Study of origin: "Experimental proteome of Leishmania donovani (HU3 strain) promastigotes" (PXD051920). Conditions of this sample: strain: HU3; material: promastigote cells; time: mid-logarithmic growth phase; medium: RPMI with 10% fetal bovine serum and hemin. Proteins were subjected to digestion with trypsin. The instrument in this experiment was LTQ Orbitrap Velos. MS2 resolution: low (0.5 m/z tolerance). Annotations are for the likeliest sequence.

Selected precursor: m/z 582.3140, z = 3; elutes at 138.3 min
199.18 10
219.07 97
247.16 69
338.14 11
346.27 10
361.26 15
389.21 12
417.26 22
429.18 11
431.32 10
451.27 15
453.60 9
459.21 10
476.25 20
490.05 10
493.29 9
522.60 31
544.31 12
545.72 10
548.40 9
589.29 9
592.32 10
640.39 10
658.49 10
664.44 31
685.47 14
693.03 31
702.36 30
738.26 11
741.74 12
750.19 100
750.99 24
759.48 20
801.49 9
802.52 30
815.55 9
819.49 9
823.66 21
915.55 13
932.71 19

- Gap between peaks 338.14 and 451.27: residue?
  The spacing of 113.13 matches leucine or isoleucine (L/I), whose residue mass is 113.08.

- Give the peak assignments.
  219.07 (a2), 247.16 (b2), 338.14 (y2), 361.26 (b3), 451.27 (y3), 459.21 (b4-NH3), 476.25 (b4), 522.60 (y9²⁺), 589.29 (b5), 664.44 (y5), 693.03 (y12²⁺), 702.36 (b6), 750.19 (y13²⁺), 759.48 (b7), 801.49 (y6), 823.66 (y14²⁺), 915.55 (y7)

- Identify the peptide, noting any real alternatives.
  VFNDLLGANHVNLYR
Confidence: confident, 99%

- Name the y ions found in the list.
  y2, y3, y5, y6, y7, y9, y12, y13 and y14.

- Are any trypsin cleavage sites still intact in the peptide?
  No, none.